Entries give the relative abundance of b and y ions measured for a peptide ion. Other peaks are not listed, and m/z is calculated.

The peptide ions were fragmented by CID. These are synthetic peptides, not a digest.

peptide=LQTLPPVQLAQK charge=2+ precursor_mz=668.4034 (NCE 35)
(242.1499,5.00) [b2]
(343.1976,9.00) [b3]
(343.7134,4.00) [y6++]
(346.2085,1.00) [y3]
(440.7662,5.00) [y8++]
(456.2816,14.00) [b4]
(459.2926,2.00) [y4]
(497.3082,3.00) [y9++]
(547.8320,10.00) [y10++]
(553.3344,4.00) [b5]
(587.3511,6.00) [y5]
(611.8613,9.00) [y11++]
(650.3872,37.99) [b6]
(749.4556,3.00) [b7]
(783.4723,5.00) [y7]
(880.5251,100.00) [y8]
(990.5983,2.00) [b9]
(993.6091,10.00) [y9]
(1061.6354,1.00) [b10]
(1094.6569,21.00) [y10]
(1189.6940,5.00) [b11]

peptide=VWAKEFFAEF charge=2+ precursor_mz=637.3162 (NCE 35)
(286.1550,23.00) [b2]
(295.1288,7.00) [y2]
(357.1921,7.00) [b3]
(366.1660,6.00) [y3]
(454.7369,3.00) [b7++]
(485.2871,5.00) [b4]
(490.2554,13.00) [b8++]
(494.7424,1.00) [y8++]
(513.2344,12.00) [y4]
(554.7767,100.00) [b9++]
(587.7820,7.00) [y9++]
(614.3297,21.00) [b5]
(660.3028,4.00) [y5]
(761.3981,22.00) [b6]
(789.3454,6.00) [y6]
(908.4665,26.00) [b7]
(917.4404,12.00) [y7]
(979.5036,37.99) [b8]
(988.4775,56.98) [y8]
(1108.5463,28.00) [b9]
(1174.5568,2.00) [y9]

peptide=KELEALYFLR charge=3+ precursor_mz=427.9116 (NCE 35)
(175.1190,5.00) [y1]
(218.1394,10.00) [y3++]
(286.1579,3.00) [b5++]
(288.2030,18.99) [y2]
(299.6710,93.02) [y4++]
(342.7000,41.99) [b6++]
(356.2130,16.00) [y5++]
(371.2289,3.00) [b3]
(391.7316,3.00) [y6++]
(435.2714,81.01) [y3]
(497.7658,12.00) [b8++]
(500.2715,5.00) [b4]
(554.3079,5.00) [b9++]
(571.3086,79.00) [b5]
(598.3348,100.00) [y4]
(684.3926,72.02) [b6]
(711.4188,2.00) [y5]
(847.4560,6.00) [b7]

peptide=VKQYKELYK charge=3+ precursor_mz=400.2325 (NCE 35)
(147.1128,11.00) [y1]
(228.1707,11.00) [b2]
(260.1499,1.00) [b4++]
(310.1761,9.00) [y2]
(324.1974,12.00) [b5++]
(340.7025,6.00) [y5++]
(356.2292,7.00) [b3]
(388.7187,28.00) [b6++]
(422.2342,11.00) [y6++]
(423.2602,16.00) [y3]
(445.2607,5.00) [b7++]
(486.2635,33.01) [y7++]
(519.2925,10.00) [b4]
(526.7924,18.01) [b8++]
(550.3110,100.00) [y8++]
(552.3028,25.00) [y4]
(647.3875,5.00) [b5]
(680.3978,1.00) [y5]
(843.4611,3.00) [y6]
(889.5142,1.00) [b7]
(971.5197,3.00) [y7]